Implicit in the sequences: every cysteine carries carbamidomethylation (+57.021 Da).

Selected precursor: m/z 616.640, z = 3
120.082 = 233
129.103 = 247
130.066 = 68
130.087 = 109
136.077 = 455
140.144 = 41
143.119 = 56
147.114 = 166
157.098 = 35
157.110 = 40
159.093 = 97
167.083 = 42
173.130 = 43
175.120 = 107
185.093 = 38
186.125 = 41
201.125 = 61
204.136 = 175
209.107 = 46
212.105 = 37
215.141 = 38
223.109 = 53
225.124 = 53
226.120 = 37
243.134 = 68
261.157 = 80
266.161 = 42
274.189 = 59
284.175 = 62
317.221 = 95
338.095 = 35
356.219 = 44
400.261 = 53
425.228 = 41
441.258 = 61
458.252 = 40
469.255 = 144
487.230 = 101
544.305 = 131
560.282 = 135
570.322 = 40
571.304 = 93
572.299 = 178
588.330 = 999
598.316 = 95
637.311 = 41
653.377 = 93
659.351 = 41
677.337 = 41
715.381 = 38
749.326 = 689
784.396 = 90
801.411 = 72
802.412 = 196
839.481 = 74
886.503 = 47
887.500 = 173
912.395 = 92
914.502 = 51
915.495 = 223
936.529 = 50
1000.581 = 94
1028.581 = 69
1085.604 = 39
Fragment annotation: {"y1": 147.114, "y2": 284.175, "y6": 653.377, "y8": 839.481, "y9": 936.529, "b4": 487.230, "b6": 749.326, "b7": 912.395, "y1-H2O": 129.103, "y1-NH3": 130.087, "y2-H2O": 266.161, "F immonium": 120.082, "Y immonium": 136.077}
Candidate: RSNEFDYPSVGQLAHK (fairly high)
Modified residues: none
Molecular formula: C81H122N24O26
Bonds covered: 7 of 15
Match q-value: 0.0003
Residues the ladder does not order: R1-E4, F5-D6, S9-V10, G11-A14

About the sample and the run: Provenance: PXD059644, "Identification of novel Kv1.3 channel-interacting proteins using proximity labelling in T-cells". The sample analysed here came from Homo sapiens. Peptides were generated by digestion with trypsin. The instrument in this experiment was Q Exactive. These are deconvoluted peaks, so an ion of higher charge, the precursor included, can appear at its 1+ m/z.